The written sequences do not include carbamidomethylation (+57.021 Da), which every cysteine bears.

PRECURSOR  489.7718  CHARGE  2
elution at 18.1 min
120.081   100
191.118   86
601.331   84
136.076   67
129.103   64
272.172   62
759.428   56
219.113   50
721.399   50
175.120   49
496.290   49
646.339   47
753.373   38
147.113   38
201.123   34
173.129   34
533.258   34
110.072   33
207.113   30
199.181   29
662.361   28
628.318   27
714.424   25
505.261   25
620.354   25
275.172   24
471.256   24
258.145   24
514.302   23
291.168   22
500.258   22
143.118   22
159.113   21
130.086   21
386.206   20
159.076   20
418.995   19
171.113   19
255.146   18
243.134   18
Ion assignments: 175.120 [y_1], 620.354 [y_5], 721.399 [y_6], 159.076 [b_2], 258.145 [b_3], 120.081 [imm. F]
Match: SAVTFAINR (99%)
Formula: C43H71N13O13 | Calculated mass: 977.5294 Da | Explained intensity: 18% | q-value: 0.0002 | Protein match: diguanylate cyclase (VC_A0165, Q9KN01) | Protein's organism: Vibrio cholerae | Stretches of unproven order: S1-A2, F5-N8

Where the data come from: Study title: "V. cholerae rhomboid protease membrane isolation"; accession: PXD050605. The origin of the sample is Vibrio cholerae O1 biovar El Tor str. N16961. Conditions of this sample: strain: N16961; material: membrane fraction; fraction: gel band 10. Protease used: trypsin. These spectra were measured on Orbitrap Fusion Lumos.